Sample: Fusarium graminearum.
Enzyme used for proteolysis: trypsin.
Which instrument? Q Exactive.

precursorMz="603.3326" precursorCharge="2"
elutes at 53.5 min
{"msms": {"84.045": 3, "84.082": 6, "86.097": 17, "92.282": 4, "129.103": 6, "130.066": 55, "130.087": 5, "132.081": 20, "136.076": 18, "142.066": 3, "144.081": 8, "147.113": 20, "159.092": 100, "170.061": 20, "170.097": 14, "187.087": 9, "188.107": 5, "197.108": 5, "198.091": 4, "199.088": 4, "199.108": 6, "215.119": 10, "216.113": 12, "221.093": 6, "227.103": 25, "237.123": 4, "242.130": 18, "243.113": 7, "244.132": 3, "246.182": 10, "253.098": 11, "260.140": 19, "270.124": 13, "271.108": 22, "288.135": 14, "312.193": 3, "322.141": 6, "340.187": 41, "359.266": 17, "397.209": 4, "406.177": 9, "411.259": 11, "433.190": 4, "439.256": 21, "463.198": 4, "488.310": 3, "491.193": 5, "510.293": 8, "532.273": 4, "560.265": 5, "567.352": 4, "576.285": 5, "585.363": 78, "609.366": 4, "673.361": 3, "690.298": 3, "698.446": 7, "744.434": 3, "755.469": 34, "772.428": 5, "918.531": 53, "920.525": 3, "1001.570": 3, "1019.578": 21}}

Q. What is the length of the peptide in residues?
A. Length: 10 residues.

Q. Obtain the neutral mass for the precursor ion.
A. 1204.651 Da, the result of (m/z minus 1.00728) times 2.

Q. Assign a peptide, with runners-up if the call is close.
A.
  WTYGLPELVK - confident

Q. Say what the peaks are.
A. 84.05 imm. E-H2O; 84.08 imm. K-NH3; 86.10 imm. L/I; 129.10 y1-H2O; 130.09 y1-NH3; 136.08 imm. Y; 147.11 y1; 159.09 imm. W; 199.11 internal PE-CO; 221.09 internal YG; 227.10 internal PE; 246.18 y2; 260.14 a2; 270.12 b2-H2O; 288.14 b2; 322.14 internal TYG; 340.19 internal LPE; 359.27 y3; 397.21 internal GLPE; 433.19 b3-H2O; 439.26 internal PELV; 488.31 y4; 510.29 y9++; 567.35 y5-H2O; 585.36 y5; 698.45 y6; 755.47 y7; 918.53 y8; 1001.57 y9-H2O; 1019.58 y9

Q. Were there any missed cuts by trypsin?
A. Zero.

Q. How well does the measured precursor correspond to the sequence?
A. From the calculated m/z, 603.3319, an error of +1.2 ppm follows.

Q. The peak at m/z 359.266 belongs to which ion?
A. m/z 359.266 is identified as y3, representing the last 3 residues (LVK), charge 1+.